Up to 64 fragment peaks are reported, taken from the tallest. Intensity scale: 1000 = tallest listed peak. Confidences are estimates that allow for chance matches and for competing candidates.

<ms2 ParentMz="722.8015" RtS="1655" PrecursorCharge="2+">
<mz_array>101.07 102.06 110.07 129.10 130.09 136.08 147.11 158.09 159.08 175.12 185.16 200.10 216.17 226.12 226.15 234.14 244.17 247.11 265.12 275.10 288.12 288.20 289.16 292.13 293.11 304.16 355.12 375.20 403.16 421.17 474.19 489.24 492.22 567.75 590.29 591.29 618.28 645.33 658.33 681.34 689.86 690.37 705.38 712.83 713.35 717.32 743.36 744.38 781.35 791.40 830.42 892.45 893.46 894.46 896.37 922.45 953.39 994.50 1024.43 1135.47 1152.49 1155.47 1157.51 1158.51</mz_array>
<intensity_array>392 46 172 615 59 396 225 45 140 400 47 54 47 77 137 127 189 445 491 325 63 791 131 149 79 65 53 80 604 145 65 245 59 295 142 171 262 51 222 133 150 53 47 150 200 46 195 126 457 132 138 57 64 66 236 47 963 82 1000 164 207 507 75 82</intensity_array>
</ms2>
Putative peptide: EYQAGDYENAER, confident, 99%
Mods: none
Cleavages seen: 10 of 11
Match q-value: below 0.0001
Neutral mass: 1443.588 Da
Annotation: imm. Q = 101.07, a1 = 102.06, imm. Y = 136.08, y1-NH3 = 158.09, y1 = 175.12, int(QA) = 200.10, a2 = 265.12, b2-H2O = 275.10, int(YQ) = 292.13, b2 = 293.11, y2 = 304.16, y3 = 375.20, b3-H2O = 403.16, b3 = 421.17, b4-H2O = 474.19, y4 = 489.24, y10-H2O(2+) = 567.75, y5 = 618.28, y6 = 781.35, y7 = 896.37, y8 = 953.39, y9 = 1024.43, y10-NH3 = 1135.47, y10 = 1152.49

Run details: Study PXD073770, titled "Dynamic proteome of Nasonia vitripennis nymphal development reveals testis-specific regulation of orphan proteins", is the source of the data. The origin of the sample is Nasonia vitripennis. Peptides were produced with trypsin as the protease. The peptides were measured on Q Exactive HF.